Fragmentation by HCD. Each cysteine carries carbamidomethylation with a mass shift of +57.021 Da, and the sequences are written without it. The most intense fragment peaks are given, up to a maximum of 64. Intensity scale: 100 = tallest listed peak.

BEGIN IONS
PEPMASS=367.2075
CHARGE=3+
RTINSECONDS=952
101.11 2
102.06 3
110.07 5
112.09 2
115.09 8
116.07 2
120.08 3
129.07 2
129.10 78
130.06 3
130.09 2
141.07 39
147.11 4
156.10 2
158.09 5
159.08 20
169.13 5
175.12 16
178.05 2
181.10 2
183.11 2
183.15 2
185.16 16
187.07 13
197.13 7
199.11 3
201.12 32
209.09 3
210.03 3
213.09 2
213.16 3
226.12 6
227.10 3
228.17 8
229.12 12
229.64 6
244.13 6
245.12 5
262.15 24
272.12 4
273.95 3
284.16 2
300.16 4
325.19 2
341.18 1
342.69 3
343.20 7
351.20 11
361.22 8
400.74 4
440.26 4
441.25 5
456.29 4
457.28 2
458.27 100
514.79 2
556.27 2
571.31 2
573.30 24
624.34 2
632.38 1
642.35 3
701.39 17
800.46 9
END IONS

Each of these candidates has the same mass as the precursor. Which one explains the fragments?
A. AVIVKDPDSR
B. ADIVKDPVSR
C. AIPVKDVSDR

B, ADIVKDPVSR. Matches among the b and y ions: 3 for A, 15 for B and 2 for C.

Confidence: secure
Peak identities: y1 (175.12), y2 (262.15), y3 (361.22), y4 (458.27), y4^2 (229.64), y5 (573.30), y6 (701.39), y6^2 (351.20), y7 (800.46), y7^2 (400.74), y8^2 (457.28), y9^2 (514.79), b2 (187.07), b3 (300.16), b6 (642.35), y1-NH3 (158.09), y2-NH3 (245.12), y4-H2O (440.26), y4-NH3 (441.25), y5-NH3 (556.27), y6-NH3^2 (342.69), b6-H2O (624.34), a2 (159.08), int PV-CO (169.13), int IV-CO (185.16), int PV (197.13), int DI-CO (201.12), int DP (213.09), int IV (213.16), int VK (228.17), int DI (229.12), int KD (244.13), int PVS (284.16), int KDP (341.18), int VKD (343.20), imm(K) (101.11), imm(R-NH3) (112.09)